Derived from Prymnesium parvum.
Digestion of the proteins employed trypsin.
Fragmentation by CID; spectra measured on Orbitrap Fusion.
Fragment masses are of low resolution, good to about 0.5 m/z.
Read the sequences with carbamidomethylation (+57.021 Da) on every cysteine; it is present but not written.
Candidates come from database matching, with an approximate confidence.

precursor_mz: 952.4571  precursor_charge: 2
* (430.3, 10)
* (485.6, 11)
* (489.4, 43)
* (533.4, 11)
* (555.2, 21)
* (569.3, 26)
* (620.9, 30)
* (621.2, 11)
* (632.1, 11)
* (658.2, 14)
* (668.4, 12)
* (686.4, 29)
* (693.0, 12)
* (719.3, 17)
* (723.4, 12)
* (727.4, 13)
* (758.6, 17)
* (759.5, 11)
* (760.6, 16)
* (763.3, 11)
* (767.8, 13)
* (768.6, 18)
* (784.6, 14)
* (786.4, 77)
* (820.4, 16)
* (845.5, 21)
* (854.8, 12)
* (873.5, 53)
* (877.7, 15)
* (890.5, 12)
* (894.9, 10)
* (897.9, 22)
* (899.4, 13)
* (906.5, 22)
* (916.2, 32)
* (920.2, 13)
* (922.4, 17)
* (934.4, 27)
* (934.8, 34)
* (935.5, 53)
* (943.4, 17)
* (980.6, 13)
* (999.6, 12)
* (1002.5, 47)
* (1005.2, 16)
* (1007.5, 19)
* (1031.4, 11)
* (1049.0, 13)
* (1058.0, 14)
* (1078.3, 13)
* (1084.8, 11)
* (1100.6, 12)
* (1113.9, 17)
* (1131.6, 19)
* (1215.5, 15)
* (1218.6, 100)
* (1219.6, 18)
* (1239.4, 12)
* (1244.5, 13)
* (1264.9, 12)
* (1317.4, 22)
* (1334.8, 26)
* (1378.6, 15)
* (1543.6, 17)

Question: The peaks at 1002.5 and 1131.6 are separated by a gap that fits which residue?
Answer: Between the peaks lies a gap of 129.1, matching glutamate (E), for which the residue mass is 129.0.

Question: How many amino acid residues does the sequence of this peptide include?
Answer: The peptide has 18 residues.

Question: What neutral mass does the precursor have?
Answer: 1902.900 Da. Working: subtract the proton mass 1.00728 from the m/z, then multiply by 2.

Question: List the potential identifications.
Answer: LTEGGEVSEESPAETQIK
Probability correct: 0.99

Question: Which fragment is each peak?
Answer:
430.3  a5
489.4  y4
569.3  b6-H2O
668.4  b7-H2O
686.4  b7
786.4  y7
845.5  y16(2+)
873.5  y8
943.4  precursor-H2O(2+)
1002.5  y9
1031.4  b10
1131.6  y10
1215.5  b12
1218.6  y11
1219.6  y11 iso1